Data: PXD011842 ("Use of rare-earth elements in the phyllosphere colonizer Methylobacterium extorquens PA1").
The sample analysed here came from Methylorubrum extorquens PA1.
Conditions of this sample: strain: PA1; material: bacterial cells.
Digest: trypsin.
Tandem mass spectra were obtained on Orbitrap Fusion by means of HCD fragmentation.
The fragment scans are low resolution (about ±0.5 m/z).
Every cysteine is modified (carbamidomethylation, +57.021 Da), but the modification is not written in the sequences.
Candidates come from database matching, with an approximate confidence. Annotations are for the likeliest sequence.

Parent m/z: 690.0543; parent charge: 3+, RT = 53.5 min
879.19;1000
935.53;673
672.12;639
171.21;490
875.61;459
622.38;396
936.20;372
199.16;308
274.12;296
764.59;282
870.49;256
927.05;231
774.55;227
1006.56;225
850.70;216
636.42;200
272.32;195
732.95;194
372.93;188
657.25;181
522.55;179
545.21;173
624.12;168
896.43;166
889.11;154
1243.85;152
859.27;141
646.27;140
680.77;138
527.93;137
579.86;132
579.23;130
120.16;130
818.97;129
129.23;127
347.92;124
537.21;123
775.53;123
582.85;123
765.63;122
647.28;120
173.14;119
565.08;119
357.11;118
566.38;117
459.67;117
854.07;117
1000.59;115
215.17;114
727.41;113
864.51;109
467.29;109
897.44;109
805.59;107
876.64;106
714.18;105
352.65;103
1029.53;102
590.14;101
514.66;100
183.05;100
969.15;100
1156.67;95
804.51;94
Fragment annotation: y5 (545.21) | y10++ (522.55) | y11 (1156.67) | y11++ (579.23) | y12 (1243.85) | y12++ (622.38) | y13++ (672.12) | y15++ (764.59) | y17++ (850.70) | y18++ (879.19) | y19++ (935.53) | y19+++ (624.12) | y20+++ (657.25) | b2 (199.16) | a2 (171.21)
Possible peptides:
1. VVIGGDGQVSLGQTIVKGNAR: 0.90
PTMs: none | Elemental formula: C88H154N28O29 | Intensity explained: 41% | Bond coverage: 10 of 20 | Precursor neutral mass: 2067.141 Da